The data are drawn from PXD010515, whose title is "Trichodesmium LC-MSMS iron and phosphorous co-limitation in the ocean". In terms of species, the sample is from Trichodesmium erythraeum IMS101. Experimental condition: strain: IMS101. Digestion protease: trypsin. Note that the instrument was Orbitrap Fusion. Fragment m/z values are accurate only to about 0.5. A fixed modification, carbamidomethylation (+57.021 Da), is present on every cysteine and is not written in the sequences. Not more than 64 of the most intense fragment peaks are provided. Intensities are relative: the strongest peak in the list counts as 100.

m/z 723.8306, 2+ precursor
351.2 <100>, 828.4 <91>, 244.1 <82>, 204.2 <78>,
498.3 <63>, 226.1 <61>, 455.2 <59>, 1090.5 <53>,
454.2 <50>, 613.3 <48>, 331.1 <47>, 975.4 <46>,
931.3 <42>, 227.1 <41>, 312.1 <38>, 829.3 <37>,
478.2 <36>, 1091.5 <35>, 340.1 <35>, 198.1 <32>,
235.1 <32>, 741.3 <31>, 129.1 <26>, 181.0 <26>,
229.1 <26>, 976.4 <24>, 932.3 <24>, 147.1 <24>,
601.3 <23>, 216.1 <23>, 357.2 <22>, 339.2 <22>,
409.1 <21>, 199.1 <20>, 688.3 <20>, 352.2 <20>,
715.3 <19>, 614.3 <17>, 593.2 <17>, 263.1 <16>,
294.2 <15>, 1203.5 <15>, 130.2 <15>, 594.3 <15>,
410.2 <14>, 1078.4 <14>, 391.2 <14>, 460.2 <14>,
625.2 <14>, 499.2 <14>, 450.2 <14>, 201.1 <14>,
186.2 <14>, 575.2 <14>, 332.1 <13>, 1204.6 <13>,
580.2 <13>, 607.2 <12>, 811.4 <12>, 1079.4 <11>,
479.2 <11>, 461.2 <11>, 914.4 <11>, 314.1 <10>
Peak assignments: y1 at 147.1, y2 at 204.2, y3 at 351.2, y4 at 498.3, y5 at 613.3, y6 at 741.3, y7 at 828.4, y8 at 975.4, y9 at 1090.5, y10 at 1203.5, b2 at 244.1, b3 at 357.2, y1-H2O at 129.1, y2-H2O at 186.2, y7-NH3 at 811.4, b2-H2O at 226.1, b3-H2O at 339.2, b3-NH3 at 340.1, b4-H2O at 454.2, b4-NH3 at 455.2, b5-H2O at 601.3, b6-H2O at 688.3, b8-H2O at 931.3, b9-H2O at 1078.4, a2 at 216.1, y3 isotope at 352.2, y4 isotope at 499.2, y5 isotope at 614.3, y7 isotope at 829.3, y8 isotope at 976.4, y9 isotope at 1091.5, y10 isotope at 1204.6
Sequence: QDIDFSQDFFGK
Confidence in the match: 99%
Lower-ranked matches: none found
Molecular formula: C66H91N15O22
Calculated mass: 1445.6463 Da
Backbone bonds with an ion: 10 of 11
Source protein: Asparagine--tRNA ligase (asnS, Q112U9)
Location: 190-201
Residues the ladder does not order: Q1-D2